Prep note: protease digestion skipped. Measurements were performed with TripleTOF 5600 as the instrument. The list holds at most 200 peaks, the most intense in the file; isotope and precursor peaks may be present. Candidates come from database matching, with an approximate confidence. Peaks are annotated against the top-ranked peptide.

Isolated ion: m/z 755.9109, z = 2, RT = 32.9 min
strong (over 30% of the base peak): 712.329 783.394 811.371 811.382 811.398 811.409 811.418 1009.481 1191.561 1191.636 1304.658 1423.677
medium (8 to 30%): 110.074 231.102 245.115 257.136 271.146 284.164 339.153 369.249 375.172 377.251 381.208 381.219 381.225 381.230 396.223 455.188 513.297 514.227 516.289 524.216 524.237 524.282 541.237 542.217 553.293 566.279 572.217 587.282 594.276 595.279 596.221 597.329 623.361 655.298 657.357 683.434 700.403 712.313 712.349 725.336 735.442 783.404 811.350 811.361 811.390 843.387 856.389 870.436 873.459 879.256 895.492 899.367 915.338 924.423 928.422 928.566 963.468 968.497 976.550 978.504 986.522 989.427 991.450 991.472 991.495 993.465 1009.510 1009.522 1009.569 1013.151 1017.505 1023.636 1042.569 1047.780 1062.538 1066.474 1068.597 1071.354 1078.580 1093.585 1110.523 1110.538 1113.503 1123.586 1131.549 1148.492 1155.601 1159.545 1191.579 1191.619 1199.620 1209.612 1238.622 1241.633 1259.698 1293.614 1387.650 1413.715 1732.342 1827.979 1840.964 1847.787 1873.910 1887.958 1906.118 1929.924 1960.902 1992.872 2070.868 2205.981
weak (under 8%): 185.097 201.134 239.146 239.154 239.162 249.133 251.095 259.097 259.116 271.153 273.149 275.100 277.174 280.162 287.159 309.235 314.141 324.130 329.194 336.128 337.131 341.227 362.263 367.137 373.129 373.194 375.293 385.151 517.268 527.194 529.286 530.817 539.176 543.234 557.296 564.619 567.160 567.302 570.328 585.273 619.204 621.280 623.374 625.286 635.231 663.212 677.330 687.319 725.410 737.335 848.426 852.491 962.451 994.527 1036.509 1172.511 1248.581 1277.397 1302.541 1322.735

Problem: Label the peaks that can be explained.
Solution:
b4	455.188
b5	542.217
b6	655.298
b7	712.329
b8	811.398
b10	1009.481
b12	1209.612
b3-H2O	336.128
b5-H2O	524.216
b10-H2O	991.495
b12-H2O	1191.619
b13-H2O	1304.658
a5	514.227
a8	783.394
Imm-H	110.074

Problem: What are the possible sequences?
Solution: DTHTSLGVPTLSIVA (confident, 99%)

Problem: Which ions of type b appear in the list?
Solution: b4, b5, b6, b7, b8, b10 and b12.

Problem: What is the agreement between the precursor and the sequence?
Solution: Calculated m/z 755.9092 implies an error of +2.2 ppm.